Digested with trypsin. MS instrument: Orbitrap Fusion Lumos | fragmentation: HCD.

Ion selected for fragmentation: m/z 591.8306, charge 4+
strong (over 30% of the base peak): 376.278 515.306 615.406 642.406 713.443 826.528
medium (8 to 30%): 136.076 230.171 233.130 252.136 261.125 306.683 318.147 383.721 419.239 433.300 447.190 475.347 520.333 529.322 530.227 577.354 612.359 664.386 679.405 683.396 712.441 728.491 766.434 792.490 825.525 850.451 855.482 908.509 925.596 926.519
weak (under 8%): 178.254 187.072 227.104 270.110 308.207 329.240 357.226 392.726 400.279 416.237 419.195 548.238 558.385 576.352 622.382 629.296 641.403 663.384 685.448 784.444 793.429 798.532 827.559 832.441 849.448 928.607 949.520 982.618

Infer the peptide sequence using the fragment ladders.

Precursor m/z = 591.8306, charge = 4+, neutral mass = 2363.293 Da.

y ladder (C-terminus first), start = water + proton (19.018):
y1 376.278: +357.260 = K(+229.16)
y2 475.347: +99.069 = V
y3 622.382: +147.035 = M(+15.99)
y4 679.405: +57.023 = G
y5 792.490: +113.085 = L/I
Whole peptide (MH+) minus the last y ion: 1571.81 = a gap, not read here

b series, N-terminal end first, starting from the mass of a proton (1.007):
b1 329.240: +328.233 = V with the terminal +229.16
b2 400.279: +71.039 = A
b3 515.306: +115.027 = D
b4 612.359: +97.053 = P
b5 683.396: +71.037 = A
b6 784.444: +101.048 = T
b7 855.482: +71.038 = A
b8 926.519: +71.037 = A

From b 926.519, y 792.490 and the neutral mass: 646.30 = a gap, not read here

These steps get as far as [TMT6plex]-VADPATAA[646.30 Da]LGM[Oxidation]VK[TMT6plex], leaving the gaps open. L = Leu or Ile.

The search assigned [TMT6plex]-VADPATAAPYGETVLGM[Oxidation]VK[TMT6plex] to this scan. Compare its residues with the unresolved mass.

646.30 = PYGETV (calculated 646.296)
Whole peptide: calculated 2363.281 Da, measured 2363.293.

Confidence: 99%
Ion assignments: 376.278 = y1, 475.347 = y2, 622.382 = y3, 679.405 = y4, 792.490 = y5, 329.240 = b1, 400.279 = b2, 515.306 = b3, 612.359 = b4, 683.396 = b5, 784.444 = b6, 855.482 = b7, 926.519 = b8, 558.385 = y3-CH4SO, 615.406 = y4-CH4SO, 728.491 = y5-CH4SO, 827.559 = y6-CH4SO, 928.607 = y7-CH4SO, 766.434 = b6-H2O, 908.509 = b8-H2O, 318.147 = int. PYG, 447.190 = int. PYGE, 548.238 = int. PYGET, 136.076 = imm Y, 230.171 = tag ion
Probable second peptide in the scan: [TMT6plex]-GEILAIVGESGSGK[TMT6plex], 3+, precursor 592.35. Ions: 416.237 = b2, 433.300 = y2, 520.333 = y3, 529.322 = b3, 577.354 = y4, 642.406 = b4, 664.386 = y5, 713.443 = b5, 793.429 = y6, 826.528 = b6, 850.451 = y7, 925.596 = b7, 949.520 = y8, 982.618 = b8